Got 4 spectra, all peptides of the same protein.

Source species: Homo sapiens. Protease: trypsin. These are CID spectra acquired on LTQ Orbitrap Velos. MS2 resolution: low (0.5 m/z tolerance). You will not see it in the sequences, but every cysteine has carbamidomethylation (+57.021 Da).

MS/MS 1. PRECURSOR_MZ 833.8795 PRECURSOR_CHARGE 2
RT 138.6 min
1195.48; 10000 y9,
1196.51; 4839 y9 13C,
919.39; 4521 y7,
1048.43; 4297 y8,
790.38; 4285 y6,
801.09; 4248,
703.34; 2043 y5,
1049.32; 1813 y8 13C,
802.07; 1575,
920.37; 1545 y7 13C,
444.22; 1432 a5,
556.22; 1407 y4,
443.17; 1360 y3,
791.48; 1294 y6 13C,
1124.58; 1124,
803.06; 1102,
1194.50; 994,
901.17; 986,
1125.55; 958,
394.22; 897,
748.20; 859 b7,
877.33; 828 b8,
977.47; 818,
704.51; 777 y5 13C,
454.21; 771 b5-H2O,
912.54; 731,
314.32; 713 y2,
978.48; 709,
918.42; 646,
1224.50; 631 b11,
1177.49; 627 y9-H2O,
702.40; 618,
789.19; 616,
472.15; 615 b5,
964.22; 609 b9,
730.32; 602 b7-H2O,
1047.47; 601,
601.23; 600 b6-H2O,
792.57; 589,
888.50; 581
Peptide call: GDEGIFEESFIEER(+10)
Confidence: 99%

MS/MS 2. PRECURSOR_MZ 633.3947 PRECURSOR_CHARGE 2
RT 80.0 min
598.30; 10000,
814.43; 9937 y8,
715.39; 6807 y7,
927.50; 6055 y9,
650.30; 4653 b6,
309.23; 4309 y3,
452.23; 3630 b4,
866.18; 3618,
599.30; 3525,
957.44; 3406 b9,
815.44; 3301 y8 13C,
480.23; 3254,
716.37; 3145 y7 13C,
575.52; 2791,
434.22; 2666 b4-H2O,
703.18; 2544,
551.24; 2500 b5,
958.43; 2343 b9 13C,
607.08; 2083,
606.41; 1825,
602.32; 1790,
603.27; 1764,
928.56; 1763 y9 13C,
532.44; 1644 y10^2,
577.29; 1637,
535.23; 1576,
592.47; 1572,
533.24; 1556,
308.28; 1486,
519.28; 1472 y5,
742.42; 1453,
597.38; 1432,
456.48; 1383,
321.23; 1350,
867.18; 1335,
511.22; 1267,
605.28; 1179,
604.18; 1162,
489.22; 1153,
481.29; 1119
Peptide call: DSK(+8)IVVPPLPGK(+8)
Confidence: 99%

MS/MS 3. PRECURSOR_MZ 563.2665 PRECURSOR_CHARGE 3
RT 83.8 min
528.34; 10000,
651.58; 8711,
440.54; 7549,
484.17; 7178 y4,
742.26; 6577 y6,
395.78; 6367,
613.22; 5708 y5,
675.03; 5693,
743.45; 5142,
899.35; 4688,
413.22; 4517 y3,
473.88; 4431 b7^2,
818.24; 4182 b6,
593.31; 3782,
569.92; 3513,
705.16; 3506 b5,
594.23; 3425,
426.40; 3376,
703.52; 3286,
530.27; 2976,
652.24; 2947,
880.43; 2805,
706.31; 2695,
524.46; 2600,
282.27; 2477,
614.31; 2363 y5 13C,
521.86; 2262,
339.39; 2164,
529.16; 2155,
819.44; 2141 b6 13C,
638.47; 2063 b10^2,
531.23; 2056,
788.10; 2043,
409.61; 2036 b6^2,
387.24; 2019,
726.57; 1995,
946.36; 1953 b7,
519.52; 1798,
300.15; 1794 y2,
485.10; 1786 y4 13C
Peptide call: CLHM(ox)FLQEEAIDR(+10)
Confidence: 99%

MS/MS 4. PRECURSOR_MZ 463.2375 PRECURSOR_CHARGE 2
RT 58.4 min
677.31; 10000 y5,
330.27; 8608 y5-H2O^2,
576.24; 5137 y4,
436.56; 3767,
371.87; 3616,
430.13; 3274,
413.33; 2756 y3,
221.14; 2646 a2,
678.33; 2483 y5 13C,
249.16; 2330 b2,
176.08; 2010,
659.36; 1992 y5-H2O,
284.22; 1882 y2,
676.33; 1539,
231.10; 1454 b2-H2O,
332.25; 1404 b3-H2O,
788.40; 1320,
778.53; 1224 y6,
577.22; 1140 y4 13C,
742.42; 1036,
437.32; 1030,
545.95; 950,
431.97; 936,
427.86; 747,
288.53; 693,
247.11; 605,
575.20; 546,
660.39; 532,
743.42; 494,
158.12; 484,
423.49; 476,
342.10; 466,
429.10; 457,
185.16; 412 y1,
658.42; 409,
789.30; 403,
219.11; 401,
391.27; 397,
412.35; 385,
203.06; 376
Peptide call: FTTYEVR(+10)
Confidence: 99%

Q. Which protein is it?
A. Sorting nexin-12 (SNX12, Q9UMY4).

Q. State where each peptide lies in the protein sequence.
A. FTTYEVR (47-53), DSKIVVPPLPGK (85-96), GDEGIFEESFIEER (106-119), CLHMFLQEEAIDR (141-153).

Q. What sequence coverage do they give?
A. Of 162 residues, they cover 46 (28%).